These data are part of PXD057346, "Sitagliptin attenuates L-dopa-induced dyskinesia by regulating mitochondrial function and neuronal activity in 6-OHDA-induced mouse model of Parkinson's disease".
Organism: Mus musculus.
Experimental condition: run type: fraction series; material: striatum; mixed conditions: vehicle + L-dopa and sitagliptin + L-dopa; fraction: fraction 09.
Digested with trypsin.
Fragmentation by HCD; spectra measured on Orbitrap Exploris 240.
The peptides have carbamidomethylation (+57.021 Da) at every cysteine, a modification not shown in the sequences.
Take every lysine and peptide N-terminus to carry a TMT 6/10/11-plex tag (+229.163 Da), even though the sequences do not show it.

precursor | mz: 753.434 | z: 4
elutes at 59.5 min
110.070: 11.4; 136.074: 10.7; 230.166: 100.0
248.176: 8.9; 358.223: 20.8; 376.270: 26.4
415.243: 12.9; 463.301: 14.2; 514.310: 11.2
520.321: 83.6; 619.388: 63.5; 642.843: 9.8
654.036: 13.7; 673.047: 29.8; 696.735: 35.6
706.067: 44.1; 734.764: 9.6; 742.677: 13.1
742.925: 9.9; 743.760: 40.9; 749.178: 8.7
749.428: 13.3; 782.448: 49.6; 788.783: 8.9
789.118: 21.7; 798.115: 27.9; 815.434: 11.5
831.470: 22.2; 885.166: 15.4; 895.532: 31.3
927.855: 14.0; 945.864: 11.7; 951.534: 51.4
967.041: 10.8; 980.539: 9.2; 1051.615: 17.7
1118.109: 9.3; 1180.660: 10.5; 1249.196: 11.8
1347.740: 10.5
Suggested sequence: QGVTEAAEKTKEGVLYVGSK
ID confidence: very strong, 99%
Calculated monoisotopic mass: 3009.7522 Da; Cleavages seen: 13 of 19; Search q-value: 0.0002; Source protein: Beta-synuclein (Sncb, Q91ZZ3); Protein's organism: Mus musculus; Observed mass: 3009.707 Da
Peak annotations:
  136.074 immonium Y
  230.166 intact tag
  358.223 b1
  376.270 y1
  415.243 b2
  463.301 y2
  514.310 b3
  520.321 y3
  619.388 y4
  654.036 b12³⁺
  673.047 b13³⁺
  706.067 b14³⁺
  743.760 b15³⁺
  749.178 p-NH3⁴⁺
  749.428 p-NH3⁴⁺+i
  782.448 y5
  798.115 b16³⁺
  815.434 b6
  885.166 y19³⁺
  895.532 y6
  1051.615 y8
  1180.660 y9
  1249.196 y17²⁺